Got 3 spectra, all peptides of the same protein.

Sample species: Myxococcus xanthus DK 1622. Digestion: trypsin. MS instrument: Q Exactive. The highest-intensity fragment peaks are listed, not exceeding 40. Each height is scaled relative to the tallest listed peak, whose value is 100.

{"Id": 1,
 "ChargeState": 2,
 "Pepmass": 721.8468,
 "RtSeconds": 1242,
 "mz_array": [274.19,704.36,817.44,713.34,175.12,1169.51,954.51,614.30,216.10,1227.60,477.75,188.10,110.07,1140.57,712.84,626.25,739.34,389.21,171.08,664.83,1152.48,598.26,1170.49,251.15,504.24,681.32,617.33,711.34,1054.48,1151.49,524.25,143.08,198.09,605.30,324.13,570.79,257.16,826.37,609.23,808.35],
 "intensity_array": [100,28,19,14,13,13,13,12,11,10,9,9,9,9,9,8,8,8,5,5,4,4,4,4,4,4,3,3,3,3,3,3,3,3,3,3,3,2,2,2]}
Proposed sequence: NTSGEHLSIDDVR - 99%
Explained peaks: {"immonium H": 110.07, "y1": 175.12, "a2": 188.10, "b2-H2O": 198.09, "b2": 216.10, "internal HL": 251.15, "y2-NH3": 257.16, "y2": 274.19, "internal GEH": 324.13, "y3": 389.21, "y8++": 477.75, "y4": 504.24, "y10++": 570.79, "a6": 598.26, "y11-H2O++": 605.30, "b6-NH3": 609.23, "y11++": 614.30, "y5": 617.33, "b6": 626.25, "y12++": 664.83, "y6": 704.36, "a7": 711.34, "prec-H2O++": 712.84, "prec-NH3++": 713.34, "b7": 739.34, "b8-H2O": 808.35, "y7": 817.44, "b8": 826.37, "b10": 1054.48, "y10": 1140.57, "b11-H2O": 1151.49, "b11-NH3": 1152.48, "b11": 1169.51, "y11": 1227.60}

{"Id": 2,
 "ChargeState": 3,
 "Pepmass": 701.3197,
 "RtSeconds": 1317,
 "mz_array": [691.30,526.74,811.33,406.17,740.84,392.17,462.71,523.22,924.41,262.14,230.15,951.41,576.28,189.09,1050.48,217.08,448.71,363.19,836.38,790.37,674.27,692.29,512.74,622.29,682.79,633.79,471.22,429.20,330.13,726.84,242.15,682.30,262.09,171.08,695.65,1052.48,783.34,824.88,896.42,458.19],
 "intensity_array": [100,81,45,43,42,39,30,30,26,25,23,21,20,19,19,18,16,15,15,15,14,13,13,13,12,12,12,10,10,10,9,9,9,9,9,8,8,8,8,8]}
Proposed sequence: SEADRDHLQVDDVVC[Carbamidomethyl]TKD - 99%
Explained peaks: {"a2": 189.09, "b2": 217.08, "internal TK": 230.15, "internal LQ": 242.15, "internal C[Carbamidomethyl]T": 262.09, "y2": 262.14, "internal VDD": 330.13, "y3": 363.19, "b7++": 406.17, "internal VDDV": 429.20, "internal QVDD": 458.19, "b8++": 462.71, "y4": 523.22, "b9++": 526.74, "b10++": 576.28, "y5": 622.29, "b11++": 633.79, "b6": 674.27, "b12-H2O++": 682.30, "b12-NH3++": 682.79, "b12++": 691.30, "prec-NH3+++": 695.65, "b13++": 740.84, "a7": 783.34, "b14++": 790.37, "b7": 811.33, "y7": 836.38, "a8": 896.42, "b8": 924.41, "y8": 951.41, "y9": 1050.48, "b9": 1052.48}

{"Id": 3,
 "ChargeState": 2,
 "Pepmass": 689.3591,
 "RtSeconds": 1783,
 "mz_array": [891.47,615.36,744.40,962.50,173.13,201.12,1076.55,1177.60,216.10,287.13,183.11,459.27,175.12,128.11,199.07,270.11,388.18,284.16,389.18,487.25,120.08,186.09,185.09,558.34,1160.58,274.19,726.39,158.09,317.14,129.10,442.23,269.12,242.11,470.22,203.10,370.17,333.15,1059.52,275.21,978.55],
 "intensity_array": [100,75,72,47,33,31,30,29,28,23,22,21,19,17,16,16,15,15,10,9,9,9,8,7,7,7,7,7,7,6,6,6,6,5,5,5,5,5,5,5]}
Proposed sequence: VTTNAFEGVNAVR - 99%
Explained peaks: {"immonium F": 120.08, "y1-NH3": 158.09, "a2": 173.13, "y1": 175.12, "b2-H2O": 183.11, "internal TT-H2O": 185.09, "internal NA": 186.09, "b2": 201.12, "internal TT": 203.10, "internal TN": 216.10, "internal TNA-H2O": 269.12, "y2": 274.19, "b3-H2O": 284.16, "internal TNA": 287.13, "internal TTN": 317.14, "internal NAF": 333.15, "internal TTNA": 388.18, "y4": 459.27, "b5-NH3": 470.22, "b5": 487.25, "y5": 558.34, "y6": 615.36, "y7-H2O": 726.39, "y7": 744.40, "y8": 891.47, "y9": 962.50, "y10-NH3": 1059.52, "y10": 1076.55, "y11-NH3": 1160.58, "y11": 1177.60}

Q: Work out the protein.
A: Invertase recombinase-like protein (MXAN_6270, Q1CYX4).

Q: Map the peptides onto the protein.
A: VTTNAFEGVNAVR (253-265), NTSGEHLSIDDVR (348-360), SEADRDHLQVDDVVCTKD (643-660).

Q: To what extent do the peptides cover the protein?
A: Together they cover 44 out of 660 residues (7%).